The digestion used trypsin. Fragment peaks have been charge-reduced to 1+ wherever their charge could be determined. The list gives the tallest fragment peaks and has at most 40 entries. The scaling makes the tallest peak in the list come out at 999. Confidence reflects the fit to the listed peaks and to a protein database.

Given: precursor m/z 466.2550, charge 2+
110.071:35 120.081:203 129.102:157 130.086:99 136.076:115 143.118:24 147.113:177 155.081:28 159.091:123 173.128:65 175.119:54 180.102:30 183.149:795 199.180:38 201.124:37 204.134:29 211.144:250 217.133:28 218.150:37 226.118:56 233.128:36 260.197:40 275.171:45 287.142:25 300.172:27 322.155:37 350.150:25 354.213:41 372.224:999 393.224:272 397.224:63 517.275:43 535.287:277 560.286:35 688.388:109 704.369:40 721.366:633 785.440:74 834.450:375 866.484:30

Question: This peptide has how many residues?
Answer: It has 8 residues.

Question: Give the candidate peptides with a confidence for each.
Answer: PLWYPGAK - secure, 99%

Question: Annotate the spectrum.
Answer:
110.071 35 unassigned
120.081 203 unassigned
129.102 157 y1-H2O
130.086 99 y1-NH3
136.076 115 immonium Y
143.118 24 unassigned
147.113 177 y1
155.081 28 PG internal
159.091 123 immonium W
173.128 65 unassigned
175.119 54 unassigned
180.102 30 unassigned
183.149 795 a2
199.180 38 unassigned
201.124 37 y2-NH3
204.134 29 unassigned
211.144 250 b2
217.133 28 unassigned
218.150 37 y2
226.118 56 PGA internal
233.128 36 unassigned
260.197 40 unassigned
275.171 45 y3
287.142 25 unassigned
300.172 27 LW internal
322.155 37 WY-CO internal
350.150 25 WY internal
354.213 41 y4-H2O
372.224 999 y4
393.224 272 unassigned
397.224 63 b3
517.275 43 unassigned
535.287 277 y5
560.286 35 b4
688.388 109 unassigned
704.369 40 unassigned
721.366 633 y6
785.440 74 unassigned
834.450 375 y7
866.484 30 unassigned